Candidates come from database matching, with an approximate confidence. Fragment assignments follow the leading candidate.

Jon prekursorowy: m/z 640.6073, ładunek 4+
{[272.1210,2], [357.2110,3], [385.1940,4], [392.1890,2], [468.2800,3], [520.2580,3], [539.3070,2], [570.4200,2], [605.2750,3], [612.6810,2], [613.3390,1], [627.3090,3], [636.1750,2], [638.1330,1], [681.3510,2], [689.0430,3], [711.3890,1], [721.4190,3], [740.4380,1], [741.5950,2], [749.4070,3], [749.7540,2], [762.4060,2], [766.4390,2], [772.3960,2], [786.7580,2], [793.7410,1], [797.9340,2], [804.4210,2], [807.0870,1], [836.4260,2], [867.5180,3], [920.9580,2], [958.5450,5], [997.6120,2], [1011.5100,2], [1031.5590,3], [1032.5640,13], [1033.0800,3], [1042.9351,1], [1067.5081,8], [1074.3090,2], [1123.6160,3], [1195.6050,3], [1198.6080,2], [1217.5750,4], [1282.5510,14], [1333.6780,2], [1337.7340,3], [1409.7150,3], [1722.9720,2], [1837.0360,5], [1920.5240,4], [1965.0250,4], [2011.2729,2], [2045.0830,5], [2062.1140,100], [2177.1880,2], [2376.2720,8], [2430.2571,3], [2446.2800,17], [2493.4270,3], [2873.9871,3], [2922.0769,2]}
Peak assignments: 272.12 (int. AEA), 392.19 (y3+), 468.28 (int. PELK), 612.68 (y16+++), 749.41 (y6-NH3+), 762.41 (y13++), 797.93 (y14++), 1031.56 (y18++), 1067.51 (y9+), 1123.62 (b11+), 1195.61 (y10+), 1722.97 (y15+), 1965.03 (y17+), 2045.08 (y18-NH3+), 2062.11 (y18+), 2446.28 (y22+)
Leading candidate: IAEAIPELKASIKKGEDFVKNMK
Probability correct: 90%
Formula: C115H195N29O34S | Calculated mass: 2558.4142 Da | Share of listed intensity explained: 53% | Bond coverage: 11 of 22 | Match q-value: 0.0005 | Source protein: Malate dehydrogenase, mitochondrial (Mdh2, P08249) | Order not fixed by the main ion series: A2-I5, I12-K13, G15-K20, N21-K23

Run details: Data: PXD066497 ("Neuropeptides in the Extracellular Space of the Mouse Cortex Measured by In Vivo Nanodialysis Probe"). Species sampled: Mus musculus. Neuropeptides in the extracellular space of mouse primary somatosensory cortex were sampled in vivo with a membrane-free silicon nanodialysis probe and analysed by LC-MS (DDA-PASEF discovery, PRM-PASEF targeted). Somatosensory cortex tissue extracts were analysed by DDA to build a spectral library and to compare peptides with local mRNA expression. Peptides analyzed as is, no protease digest. These spectra were measured on timsTOF Pro.